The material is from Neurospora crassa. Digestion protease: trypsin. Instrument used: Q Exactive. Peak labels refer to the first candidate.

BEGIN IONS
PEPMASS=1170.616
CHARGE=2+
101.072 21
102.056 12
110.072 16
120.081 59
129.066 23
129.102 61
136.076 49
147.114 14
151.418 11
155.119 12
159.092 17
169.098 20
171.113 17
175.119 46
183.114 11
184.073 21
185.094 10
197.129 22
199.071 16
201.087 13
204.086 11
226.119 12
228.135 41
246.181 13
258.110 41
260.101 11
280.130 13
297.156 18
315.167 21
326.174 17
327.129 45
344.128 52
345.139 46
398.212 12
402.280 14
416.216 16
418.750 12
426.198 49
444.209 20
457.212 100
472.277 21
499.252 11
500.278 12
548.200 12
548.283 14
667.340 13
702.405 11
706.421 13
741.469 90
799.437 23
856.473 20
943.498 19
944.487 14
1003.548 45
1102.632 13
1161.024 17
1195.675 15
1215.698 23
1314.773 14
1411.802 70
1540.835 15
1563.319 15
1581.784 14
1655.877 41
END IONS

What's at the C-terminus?
Lysine (K).

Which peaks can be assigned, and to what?
147.114 y1 +K, 246.181 y2 +V, 472.277 y4 +PE, 741.469 y6 +LR, 856.473 y7 +D, 1003.548 y8 +F, 1102.632 y9 +V, 1215.698 y10 +L, 1314.773 y11 +V, 706.421 y12²⁺ +P, 1655.877 y14 +DE, 129.066 b2 +GA, 258.110 b3 +E, 345.139 b4 +S, 444.209 b5 +V, 129.102 y1-H2O, 327.129 b4-H2O, 426.198 b5-H2O, 667.340 b7-H2O, 1581.784 b15-H2O, 101.072 a2, 416.216 a5, 197.129 internal PV, 201.087 internal AE, 228.135 internal VQ, 297.156 internal SVQ-H2O, 315.167 internal SVQ, 326.174 internal EPV, 102.056 immonium E, 120.081 immonium F

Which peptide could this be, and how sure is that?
{"GAESVQIDEPVLVFDLRPEVK": "99%"}

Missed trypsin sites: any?
Zero missed sites.

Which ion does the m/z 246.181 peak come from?
m/z 246.181 corresponds to y2, i.e. the last 2 residues (VK), charge 1+.

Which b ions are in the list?
b2, b3, b4 and b5.

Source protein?
5-methyltetrahydropteroyltriglutamate--homocysteine S-methyltransferase (met-8, Q1K5P6), residues 202 to 222.